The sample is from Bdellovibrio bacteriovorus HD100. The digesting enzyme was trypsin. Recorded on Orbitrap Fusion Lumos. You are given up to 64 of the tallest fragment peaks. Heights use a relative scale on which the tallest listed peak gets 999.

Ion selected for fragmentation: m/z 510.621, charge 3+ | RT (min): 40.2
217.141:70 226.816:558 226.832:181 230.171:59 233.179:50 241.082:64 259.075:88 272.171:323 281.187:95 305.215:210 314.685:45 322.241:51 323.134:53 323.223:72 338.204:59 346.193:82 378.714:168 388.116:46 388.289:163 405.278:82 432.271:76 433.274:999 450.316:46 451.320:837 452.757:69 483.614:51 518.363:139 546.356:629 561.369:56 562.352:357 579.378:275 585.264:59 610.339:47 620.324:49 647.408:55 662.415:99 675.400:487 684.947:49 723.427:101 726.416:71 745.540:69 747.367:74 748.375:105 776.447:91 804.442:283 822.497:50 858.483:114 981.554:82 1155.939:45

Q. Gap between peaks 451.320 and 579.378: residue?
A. The gap amounts to 128.058; the matching residue is glutamine (Q) at residue mass 128.059.

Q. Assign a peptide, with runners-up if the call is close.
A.
- (+304.21)-QIEEM(+15.99)QK(+304.21), 99%

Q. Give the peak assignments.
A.
451.320: y1+
579.378: y2+
726.416: y3+
433.274: b1+
546.356: b2+
675.400: b3+
804.442: b4+
561.369: y2-H2O+
562.352: y2-NH3+
662.415: y3-CH4SO+
405.278: a1+
518.363: a2+
647.408: a3+
776.447: a4+
305.215: cleaved tag

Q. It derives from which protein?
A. Outer membrane protein beta-barrel domain-containing protein (Bd3226, Q6MID6), residues 83 to 89.